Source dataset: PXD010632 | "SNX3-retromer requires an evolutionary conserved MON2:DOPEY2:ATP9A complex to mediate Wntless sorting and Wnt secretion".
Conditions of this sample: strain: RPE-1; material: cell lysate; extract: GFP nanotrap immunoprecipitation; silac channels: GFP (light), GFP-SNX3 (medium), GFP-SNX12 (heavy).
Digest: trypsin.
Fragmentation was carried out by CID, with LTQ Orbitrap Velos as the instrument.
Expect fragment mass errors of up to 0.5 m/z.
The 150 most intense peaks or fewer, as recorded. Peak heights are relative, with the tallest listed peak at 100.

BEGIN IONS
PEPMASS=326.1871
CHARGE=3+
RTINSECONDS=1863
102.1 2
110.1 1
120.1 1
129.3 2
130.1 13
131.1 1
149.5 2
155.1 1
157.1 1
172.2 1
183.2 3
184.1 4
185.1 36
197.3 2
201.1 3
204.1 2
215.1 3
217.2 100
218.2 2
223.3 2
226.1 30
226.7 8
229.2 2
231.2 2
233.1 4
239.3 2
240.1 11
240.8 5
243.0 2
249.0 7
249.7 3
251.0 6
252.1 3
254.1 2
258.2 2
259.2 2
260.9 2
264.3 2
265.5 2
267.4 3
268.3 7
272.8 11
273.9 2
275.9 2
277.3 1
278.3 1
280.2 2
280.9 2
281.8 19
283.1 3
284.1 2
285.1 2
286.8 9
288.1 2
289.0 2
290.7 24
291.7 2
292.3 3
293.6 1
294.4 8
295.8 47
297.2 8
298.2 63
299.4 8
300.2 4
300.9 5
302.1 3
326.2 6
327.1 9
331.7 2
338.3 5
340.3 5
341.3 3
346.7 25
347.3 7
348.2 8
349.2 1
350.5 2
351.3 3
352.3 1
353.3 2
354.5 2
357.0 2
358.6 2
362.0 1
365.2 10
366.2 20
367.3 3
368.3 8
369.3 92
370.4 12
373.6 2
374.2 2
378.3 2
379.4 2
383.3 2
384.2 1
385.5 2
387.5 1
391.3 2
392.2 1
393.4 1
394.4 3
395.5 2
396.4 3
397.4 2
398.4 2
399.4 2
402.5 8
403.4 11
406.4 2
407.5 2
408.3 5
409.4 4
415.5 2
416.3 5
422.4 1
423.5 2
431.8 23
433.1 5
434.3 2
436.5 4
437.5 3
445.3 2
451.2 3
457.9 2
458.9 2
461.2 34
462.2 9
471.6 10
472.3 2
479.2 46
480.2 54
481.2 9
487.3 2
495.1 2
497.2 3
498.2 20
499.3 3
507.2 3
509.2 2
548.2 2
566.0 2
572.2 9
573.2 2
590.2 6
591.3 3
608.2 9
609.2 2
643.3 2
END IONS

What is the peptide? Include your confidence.
EHVIEALR[Label:13C(6)15N(4)] [0.99]

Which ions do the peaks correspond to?
y1	185.1
b4^2	240.1
b5-H2O^2	295.8
y5-H2O^2	297.2
y2	298.2
y6-H2O^2	346.7
b3	366.2
b3 iso1	367.3
y3	369.3
y3 iso1	370.4
b4	479.2
y4	498.2
y4 iso1	499.3
b5	608.2
b5 iso1	609.2

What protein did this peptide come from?
Ribosomal protein uL16-like (RPL10L, Q96L21), residues 146 to 153 (other genes whose proteins hold it: 1).

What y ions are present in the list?
y1, y2, y3 and y4.

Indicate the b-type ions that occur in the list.
b3, b4 and b5.

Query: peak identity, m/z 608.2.
You are looking at b5 at m/z 608.2, which corresponds to the first 5 residues (EHVIE), charge 1+.